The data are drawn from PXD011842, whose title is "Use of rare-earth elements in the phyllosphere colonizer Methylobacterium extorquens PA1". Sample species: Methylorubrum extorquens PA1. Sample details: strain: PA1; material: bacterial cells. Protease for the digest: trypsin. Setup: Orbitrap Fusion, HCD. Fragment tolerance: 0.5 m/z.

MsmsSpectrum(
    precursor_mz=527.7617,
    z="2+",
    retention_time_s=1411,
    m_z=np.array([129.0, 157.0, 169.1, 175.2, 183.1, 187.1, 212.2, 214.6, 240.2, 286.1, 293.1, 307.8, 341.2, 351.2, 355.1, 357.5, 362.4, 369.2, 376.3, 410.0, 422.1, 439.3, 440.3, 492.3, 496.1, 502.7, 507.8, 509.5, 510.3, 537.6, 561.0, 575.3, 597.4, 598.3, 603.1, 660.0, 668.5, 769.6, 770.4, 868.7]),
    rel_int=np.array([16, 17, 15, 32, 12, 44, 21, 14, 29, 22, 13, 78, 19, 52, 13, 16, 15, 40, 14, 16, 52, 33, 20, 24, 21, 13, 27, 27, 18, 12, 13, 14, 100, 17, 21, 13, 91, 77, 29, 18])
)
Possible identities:
1. EGVTASATYR (99%)
Calculated mass: 1053.5091 Da | Share of listed intensity explained: 48% | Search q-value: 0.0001 | Protein: LPS-assembly protein LptD (lptD, A0A1P8QQM9) | Position in protein: 747-756
Fragment ions: {"157.0": "y1-H2O", "169.1": "b2-H2O", "175.2": "y1", "187.1": "b2", "286.1": "b3", "369.2": "b4-H2O", "439.3": "y3", "492.3": "y4-H2O", "597.4": "y5", "668.5": "y6", "769.6": "y7", "770.4": "y7 13C", "868.7": "y8"}